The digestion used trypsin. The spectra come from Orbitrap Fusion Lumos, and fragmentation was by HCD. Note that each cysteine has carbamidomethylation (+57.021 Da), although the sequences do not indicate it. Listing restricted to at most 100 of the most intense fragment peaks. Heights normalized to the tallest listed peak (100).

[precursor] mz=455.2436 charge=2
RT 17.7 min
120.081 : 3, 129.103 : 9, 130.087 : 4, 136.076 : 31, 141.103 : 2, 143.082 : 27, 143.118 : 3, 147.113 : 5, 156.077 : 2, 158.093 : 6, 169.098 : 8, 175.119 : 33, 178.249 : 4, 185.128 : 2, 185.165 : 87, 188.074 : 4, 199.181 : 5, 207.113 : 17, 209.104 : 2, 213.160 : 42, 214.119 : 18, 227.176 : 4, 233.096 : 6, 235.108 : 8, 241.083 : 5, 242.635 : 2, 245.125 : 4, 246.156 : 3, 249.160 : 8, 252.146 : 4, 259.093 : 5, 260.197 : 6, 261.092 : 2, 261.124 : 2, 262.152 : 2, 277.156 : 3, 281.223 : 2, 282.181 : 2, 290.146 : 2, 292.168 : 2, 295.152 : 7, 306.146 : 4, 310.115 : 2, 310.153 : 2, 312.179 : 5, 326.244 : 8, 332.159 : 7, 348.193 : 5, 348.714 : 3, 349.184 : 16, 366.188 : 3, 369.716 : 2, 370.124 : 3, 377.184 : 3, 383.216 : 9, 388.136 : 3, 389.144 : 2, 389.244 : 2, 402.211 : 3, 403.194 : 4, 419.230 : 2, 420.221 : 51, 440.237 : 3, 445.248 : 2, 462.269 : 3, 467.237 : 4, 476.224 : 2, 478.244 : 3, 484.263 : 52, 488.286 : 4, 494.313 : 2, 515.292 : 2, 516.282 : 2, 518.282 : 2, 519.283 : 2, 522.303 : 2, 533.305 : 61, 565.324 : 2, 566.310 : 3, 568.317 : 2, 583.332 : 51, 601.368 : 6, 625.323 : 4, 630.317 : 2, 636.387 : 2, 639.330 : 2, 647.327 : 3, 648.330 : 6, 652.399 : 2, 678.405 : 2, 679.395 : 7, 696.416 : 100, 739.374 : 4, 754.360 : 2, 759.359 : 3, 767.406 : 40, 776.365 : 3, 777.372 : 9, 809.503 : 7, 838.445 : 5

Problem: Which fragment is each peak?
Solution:
y1	175.119
y2	262.152
y3	349.184
y4	420.221
y5	533.305
y7	767.406
y8	838.445
b2	143.082
b3	214.119
b4	377.184
y1-NH3	158.093
y2-NH3	245.125
y3-NH3	332.159
y4-H2O	402.211
y4-NH3	403.194
y5-H2O	515.292
y5-NH3	516.282
int(AAY)	306.146
int(AYL)	348.193
int(AAYL)	419.230
immonium Y	136.076

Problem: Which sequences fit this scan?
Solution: AAAYLASSR (high)

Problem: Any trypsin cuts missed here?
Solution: Zero.

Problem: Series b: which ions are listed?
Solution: b2, b3 and b4.